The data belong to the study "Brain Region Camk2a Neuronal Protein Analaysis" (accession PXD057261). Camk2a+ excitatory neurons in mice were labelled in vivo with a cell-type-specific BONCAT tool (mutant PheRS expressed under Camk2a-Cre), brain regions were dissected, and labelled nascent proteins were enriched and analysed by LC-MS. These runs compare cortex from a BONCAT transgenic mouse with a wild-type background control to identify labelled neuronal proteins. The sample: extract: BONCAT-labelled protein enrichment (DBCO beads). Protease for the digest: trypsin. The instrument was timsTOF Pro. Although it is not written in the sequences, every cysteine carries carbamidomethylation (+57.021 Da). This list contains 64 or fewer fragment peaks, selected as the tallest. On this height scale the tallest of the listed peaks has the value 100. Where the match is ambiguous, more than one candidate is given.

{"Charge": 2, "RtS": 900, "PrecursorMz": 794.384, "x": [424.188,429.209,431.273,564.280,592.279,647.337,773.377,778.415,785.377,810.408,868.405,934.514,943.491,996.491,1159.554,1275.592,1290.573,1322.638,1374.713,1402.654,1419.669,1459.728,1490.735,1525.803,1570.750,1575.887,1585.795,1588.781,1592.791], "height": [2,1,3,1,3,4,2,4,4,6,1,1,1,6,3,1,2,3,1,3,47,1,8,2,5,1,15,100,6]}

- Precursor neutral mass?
  Result 1586.753 Da; calc: (m/z − 1.00728) × 2.

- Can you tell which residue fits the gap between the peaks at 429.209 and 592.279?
  The distance between the peaks is 163.070, which fits the residue mass of tyrosine (Y), 163.063.

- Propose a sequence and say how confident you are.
  1. PAPYYWYTDQRK - firm, 99%

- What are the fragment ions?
  431.273 [y3 +QRK]; 647.337 [y5 +TD]; 810.408 [y6 +Y]; 996.491 [y7 +W]; 1159.554 [y8 +Y]; 1322.638 [y9 +Y]; 1419.669 [y10 +P]; 1490.735 [y11 +A]; 429.209 [b4]; 592.279 [b5 +Y]; 1402.654 [y10-NH3]; 564.280 [a5]; 785.377 [p-H2O(2+)]; 424.188 [PYY internal]

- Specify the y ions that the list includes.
  y3, y5, y6, y7, y8, y9, y10 and y11.